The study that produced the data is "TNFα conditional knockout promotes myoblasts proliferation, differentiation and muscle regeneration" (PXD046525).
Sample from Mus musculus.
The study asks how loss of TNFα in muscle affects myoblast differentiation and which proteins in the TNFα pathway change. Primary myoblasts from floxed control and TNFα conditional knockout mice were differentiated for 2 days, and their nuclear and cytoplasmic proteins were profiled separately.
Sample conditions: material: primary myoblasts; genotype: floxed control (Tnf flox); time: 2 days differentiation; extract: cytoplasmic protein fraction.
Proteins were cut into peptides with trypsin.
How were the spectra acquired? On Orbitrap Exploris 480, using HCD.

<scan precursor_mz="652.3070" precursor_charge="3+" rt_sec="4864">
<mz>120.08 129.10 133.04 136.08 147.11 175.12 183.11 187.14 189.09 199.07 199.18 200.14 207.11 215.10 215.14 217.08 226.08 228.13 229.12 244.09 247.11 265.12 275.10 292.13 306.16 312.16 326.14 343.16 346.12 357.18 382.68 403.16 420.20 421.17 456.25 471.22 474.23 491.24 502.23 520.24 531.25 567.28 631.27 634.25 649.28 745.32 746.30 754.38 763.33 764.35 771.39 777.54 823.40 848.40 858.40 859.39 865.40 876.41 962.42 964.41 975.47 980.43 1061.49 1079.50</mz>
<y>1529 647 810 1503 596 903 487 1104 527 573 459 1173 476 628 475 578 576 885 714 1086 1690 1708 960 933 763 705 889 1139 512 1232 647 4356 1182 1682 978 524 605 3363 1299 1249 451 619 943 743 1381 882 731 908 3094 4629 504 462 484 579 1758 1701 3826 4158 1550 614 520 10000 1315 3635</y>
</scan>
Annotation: y(8) 980.43, y(6) 764.35, b(3)-H2O 403.16, b(7) 876.41, y(7) 865.40, y(9) 1079.50, y(4) 491.24, b(6) 763.33, b(7)-H2O 858.40, a(2) 265.12, b(7)-NH3 859.39, b(3) 421.17, y(8)-H2O 962.42, imm Y 136.08, b(5) 649.28, y(9)-H2O 1061.49, b(4)-H2O 502.23, b(4) 520.24, int. QVE 357.18, y(3) 420.20, int. QV-CO 200.14, int. VEN 343.16, int. TL-CO 187.14, int. EN 244.09, int. VENI 456.25, b(2)-H2O 275.10, b(5)-H2O 631.27, int. YQ 292.13, y(1) 175.12, y(5) 2+ 326.14, int. QV 228.13, b(6)-H2O 745.32, imm C(cam) 133.04, y(2) 306.16, y(5)-NH3 634.25, b(6)-NH3 746.30, int. VE 229.12, y(6) 2+ 382.68, int. VD 215.10, int. DT 217.08, int. EN-H2O 226.08, int. DT-H2O 199.07, int. DT-CO 189.09, int. QVEN 471.22, b(8) 975.47, int. C(+57.02)AN 346.12, y(14)-NH3 2+ 823.40, int. TL 215.14, y(9)-H2O 2+ 531.25
Candidate sequences:
  EYQVENIVDTLC(+57.02)ANMR (confidence 0.99)
Modifications: carbamidomethylation on C12; Formula: C81H131N23O29S2; Monoisotopic mass: 1953.8924 Da; Mass error: +3.4 ppm; Intensity explained: 88%; Backbone bonds with an ion: 13 of 15; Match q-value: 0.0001; Protein: Cullin-associated NEDD8-dissociated protein 2 (Cand2, Q6ZQ73); Protein positions: 81-96; Taxon: Mus musculus; Precursor neutral mass: 1953.899 Da